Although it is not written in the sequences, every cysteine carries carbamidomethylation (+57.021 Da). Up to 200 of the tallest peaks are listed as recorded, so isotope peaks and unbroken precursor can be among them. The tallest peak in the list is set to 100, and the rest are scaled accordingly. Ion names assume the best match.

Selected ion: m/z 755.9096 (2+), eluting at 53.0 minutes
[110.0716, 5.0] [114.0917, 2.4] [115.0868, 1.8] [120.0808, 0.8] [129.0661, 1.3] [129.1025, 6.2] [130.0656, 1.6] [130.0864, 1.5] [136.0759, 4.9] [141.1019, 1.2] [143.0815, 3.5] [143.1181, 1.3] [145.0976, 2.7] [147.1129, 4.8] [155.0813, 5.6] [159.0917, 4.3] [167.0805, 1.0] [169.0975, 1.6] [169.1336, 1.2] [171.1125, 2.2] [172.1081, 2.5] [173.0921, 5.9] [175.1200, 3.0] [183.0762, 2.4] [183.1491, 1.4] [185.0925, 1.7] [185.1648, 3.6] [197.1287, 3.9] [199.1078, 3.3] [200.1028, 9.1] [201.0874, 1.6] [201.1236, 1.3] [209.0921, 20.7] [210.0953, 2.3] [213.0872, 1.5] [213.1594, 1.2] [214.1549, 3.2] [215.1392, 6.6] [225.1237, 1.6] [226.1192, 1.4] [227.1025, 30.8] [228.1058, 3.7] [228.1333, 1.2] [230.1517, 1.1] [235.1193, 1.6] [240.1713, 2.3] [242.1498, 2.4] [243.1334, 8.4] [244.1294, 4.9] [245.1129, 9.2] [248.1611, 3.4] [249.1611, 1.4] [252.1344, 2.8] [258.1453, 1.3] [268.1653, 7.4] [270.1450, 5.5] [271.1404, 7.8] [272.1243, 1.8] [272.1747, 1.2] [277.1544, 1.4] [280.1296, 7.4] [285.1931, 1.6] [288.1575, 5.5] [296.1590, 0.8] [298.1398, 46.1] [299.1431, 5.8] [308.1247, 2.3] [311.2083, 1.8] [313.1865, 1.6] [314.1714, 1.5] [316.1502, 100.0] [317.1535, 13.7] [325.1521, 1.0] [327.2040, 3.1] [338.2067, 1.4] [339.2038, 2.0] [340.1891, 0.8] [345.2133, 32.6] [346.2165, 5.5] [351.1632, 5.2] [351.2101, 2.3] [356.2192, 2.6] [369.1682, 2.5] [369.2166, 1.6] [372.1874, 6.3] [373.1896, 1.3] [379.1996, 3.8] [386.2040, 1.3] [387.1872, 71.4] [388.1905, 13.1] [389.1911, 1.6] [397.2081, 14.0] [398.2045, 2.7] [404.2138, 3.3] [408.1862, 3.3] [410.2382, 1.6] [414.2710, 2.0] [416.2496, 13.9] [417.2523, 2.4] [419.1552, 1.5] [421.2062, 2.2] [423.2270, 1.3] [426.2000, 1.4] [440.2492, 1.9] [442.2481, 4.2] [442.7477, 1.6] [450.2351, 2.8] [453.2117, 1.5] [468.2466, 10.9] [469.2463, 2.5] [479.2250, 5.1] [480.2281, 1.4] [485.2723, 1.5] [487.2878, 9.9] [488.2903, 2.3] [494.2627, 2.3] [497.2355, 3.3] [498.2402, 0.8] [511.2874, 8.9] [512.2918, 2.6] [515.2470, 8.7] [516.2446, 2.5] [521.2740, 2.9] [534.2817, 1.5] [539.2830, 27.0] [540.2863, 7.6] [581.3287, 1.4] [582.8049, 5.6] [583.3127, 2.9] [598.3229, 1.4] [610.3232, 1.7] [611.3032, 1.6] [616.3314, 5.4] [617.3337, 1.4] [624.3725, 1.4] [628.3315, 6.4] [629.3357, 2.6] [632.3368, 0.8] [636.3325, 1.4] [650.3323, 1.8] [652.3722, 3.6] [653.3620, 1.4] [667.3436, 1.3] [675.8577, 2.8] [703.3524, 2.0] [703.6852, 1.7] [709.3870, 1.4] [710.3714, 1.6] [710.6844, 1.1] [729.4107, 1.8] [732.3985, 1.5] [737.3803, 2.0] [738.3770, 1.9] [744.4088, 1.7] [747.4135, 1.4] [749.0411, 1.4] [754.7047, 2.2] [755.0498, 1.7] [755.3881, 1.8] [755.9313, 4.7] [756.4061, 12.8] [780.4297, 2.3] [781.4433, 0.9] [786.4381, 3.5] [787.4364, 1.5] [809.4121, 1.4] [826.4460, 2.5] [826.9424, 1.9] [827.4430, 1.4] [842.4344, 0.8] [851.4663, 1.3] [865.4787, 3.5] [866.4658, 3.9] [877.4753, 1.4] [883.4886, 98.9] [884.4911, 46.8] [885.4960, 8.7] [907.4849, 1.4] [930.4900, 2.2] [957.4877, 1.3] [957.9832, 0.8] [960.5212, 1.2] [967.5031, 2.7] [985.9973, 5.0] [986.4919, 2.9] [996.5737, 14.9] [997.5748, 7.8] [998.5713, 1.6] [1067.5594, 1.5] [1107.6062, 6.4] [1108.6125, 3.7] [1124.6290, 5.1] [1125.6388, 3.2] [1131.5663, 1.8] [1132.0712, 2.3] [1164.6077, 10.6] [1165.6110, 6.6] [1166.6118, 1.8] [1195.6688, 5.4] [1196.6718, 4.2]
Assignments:
- b3, 316.1502
- y9, 883.4886
- b4, 387.1872
- y9+i, 884.4911
- b3-H2O, 298.1398
- y3, 345.2133
- b2-H2O, 227.1025
- PGLEAA internal, 539.2830
- y10, 996.5737
- PGLE internal, 397.2081
- y4, 416.2496
- b3+i, 317.1535
- b4+i, 388.1905
- PGLEA internal, 468.2466
- y5, 487.2878
- b2, 245.1129
- AQ internal, 200.1028
- b5, 515.2470
- y9+2i, 885.4960
- LE internal, 243.1334
- AAQ internal, 271.1404
- y10+i, 997.5748
- PGLEAA internal+i, 540.2863
- IPG internal, 268.1653
- LE-CO internal, 215.1392
- y11-NH3, 1107.6062
- b6, 628.3315
- TAAQ internal, 372.1874
- y1-H2O, 129.1025
- TA internal, 173.0921
- b3-H2O+i, 299.1431
- PG internal, 155.0813
- y3+i, 346.2165
- a3, 288.1575
- APT internal, 270.1450
- y6, 616.3314
- y12, 1195.6688
- y11, 1124.6290
- TAA internal, 244.1294
- y1, 147.1129
- y12+i, 1196.6718
- y9^2, 442.2481
- y9-NH3, 866.4658
- b2-H2O+i, 228.1058
- y11-NH3+i, 1108.6125
- y9-H2O, 865.4787
- AA internal, 143.0815
- y8, 786.4381
- y2, 248.1611
- PT internal, 199.1078
- b5-H2O, 497.2355
- QI-CO internal, 214.1549
- y11+i, 1125.6388
- y3-H2O, 327.2040
- APT-H2O internal, 252.1344
- TA-CO internal, 145.0976
- b6+i, 629.3357
- PGLEA internal+i, 469.2463
- AQ-CO internal, 172.1081
- EA-H2O internal, 183.0762
- QI internal, 242.1498
- y4+i, 417.2523
- y5+i, 488.2903
- GL internal, 171.1125
- QIP internal, 339.2038
- AA-CO internal, 115.0868
- EAA internal, 272.1243
- y7, 729.4107
- b6-H2O, 610.3232
- AP internal, 169.0975
- AQI internal, 313.1865
- EA internal, 201.0874
- b4+2i, 389.1911
- y9^2+i, 442.7477
- AQIP internal, 410.2382
- y10+2i, 998.5713
- LE-H2O internal, 225.1237
- b6-NH3, 611.3032
- LEA internal, 314.1714
- y1-NH3, 130.0864
- y8+i, 787.4364
- y6+i, 617.3337
- y6-H2O, 598.3229
- TAA-H2O internal, 226.1192
- b9-H2O, 877.4753
- GL-CO internal, 143.1181
- TAAQ internal+i, 373.1896
- AP-CO internal, 141.1019
- y2-H2O, 230.1517
- b5-H2O+i, 498.2402
- LEA-H2O internal, 296.1590
Shortlist:
1. (+42.01)-TTAAQIPGLEAAPTK, almost certain
Elemental formula: C66H111N17O23; Calculated monoisotopic mass: 1509.8039 Da; Error: +0.5 ppm; Bond coverage: 13 of 14; Organism: Frankia alni; Residues whose order the peaks leave open: T1-T2

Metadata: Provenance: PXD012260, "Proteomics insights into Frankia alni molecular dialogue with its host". The material is from Frankia alni ACN14a. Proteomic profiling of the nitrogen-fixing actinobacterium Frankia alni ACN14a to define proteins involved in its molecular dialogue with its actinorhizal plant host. Sample details: strain: ACN14a. Digestion was done with trypsin. The measurements were made on Q Exactive.